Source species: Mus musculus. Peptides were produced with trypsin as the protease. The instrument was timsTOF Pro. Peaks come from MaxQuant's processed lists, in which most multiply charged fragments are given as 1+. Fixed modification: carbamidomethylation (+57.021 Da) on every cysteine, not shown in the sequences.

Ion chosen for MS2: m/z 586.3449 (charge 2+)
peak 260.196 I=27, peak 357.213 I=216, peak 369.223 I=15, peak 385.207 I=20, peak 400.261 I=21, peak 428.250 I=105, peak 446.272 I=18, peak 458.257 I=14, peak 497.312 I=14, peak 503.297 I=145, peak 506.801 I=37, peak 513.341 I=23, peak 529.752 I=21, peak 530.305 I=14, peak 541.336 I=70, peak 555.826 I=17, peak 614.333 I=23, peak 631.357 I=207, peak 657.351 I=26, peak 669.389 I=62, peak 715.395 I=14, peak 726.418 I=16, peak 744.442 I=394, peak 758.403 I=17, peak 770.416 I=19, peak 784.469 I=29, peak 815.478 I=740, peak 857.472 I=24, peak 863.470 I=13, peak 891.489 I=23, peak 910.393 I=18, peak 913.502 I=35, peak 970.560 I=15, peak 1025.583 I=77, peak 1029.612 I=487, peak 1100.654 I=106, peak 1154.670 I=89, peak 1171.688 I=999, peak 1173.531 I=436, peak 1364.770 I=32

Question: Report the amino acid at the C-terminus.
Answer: Residue: lysine (K).

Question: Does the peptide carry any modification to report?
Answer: Affirmative: hydroxyisobutyrylation on K3.

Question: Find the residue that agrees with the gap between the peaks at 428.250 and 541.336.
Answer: The peaks are 113.086 apart, matching leucine or isoleucine (L/I) with residue mass 113.084.

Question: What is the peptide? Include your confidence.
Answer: AAK[hydroxyisobutyryl]AIQGWLK
Match confidence: 90%
Could also be: none close

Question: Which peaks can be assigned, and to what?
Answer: 1171.688 is parent | 815.478 is y7 | 1029.612 is y8 | 744.442 is y6 | 357.213 is b3 | 631.357 is y5 | 503.297 is y4 | 1100.654 is y9 | 428.250 is b4 | 1025.583 is b9 | 541.336 is b5 | 669.389 is b6 | 506.801 is y8-NH3(2+) | 260.196 is y2 | 513.341 is a5 | 614.333 is y5-NH3 | 446.272 is y3 | 726.418 is b7